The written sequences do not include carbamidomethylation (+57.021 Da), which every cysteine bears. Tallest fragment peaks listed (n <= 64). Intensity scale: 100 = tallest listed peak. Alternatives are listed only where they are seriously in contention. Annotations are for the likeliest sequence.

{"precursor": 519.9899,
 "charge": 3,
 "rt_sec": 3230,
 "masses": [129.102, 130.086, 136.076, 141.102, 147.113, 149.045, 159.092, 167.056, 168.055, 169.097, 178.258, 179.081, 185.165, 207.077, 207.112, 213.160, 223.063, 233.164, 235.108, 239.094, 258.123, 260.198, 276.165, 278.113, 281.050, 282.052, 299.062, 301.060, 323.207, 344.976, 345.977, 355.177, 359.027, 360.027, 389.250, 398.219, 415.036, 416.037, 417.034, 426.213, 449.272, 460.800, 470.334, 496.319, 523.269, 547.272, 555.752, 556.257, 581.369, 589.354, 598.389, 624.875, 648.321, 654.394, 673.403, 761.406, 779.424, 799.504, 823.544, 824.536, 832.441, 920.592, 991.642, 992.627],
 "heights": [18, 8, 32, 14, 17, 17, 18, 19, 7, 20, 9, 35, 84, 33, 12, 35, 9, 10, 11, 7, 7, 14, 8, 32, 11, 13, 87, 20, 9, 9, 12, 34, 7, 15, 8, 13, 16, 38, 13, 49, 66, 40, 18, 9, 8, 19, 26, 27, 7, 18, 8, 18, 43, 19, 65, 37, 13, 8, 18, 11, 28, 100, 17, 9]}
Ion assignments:
147.113  y1 +K
260.198  y2 +L
470.334  y4 +PI
598.389  y5 +Q
823.544  y7 +PK
920.592  y8 +P
460.800  y8²⁺
991.642  y9 +A
496.319  y9²⁺
589.354  y10²⁺ +W
624.875  y11²⁺ +A
673.403  y12²⁺ +P
449.272  y12³⁺
213.160  b2 +IV
129.102  y1-H2O
130.086  y1-NH3
581.369  y5-NH3
185.165  a2
323.207  int PPK
355.177  int PAW
426.213  int PAWA
523.269  int PAWAP
159.092  immonium W
Best match: IVPAWAPPKQPILK
How sure: near certain, 99%
Molecular formula: C77H124N18O16
Monoisotopic mass: 1556.9443 Da
Intensity explained: 46%
Bond coverage: 10 of 13
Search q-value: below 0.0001
Observed mass: 1556.948 Da
Order not shown by the fragments: I1-V2, P8-K9, P11-I12

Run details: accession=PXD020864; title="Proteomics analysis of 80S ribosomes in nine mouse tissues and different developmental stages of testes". Sample source (organism): Mus musculus. Sample details: material: kidney; time: adult; extract: 80S ribosome (monosome) proteins. enzyme=trypsin. Instrument and fragmentation method: Orbitrap Fusion Lumos, HCD.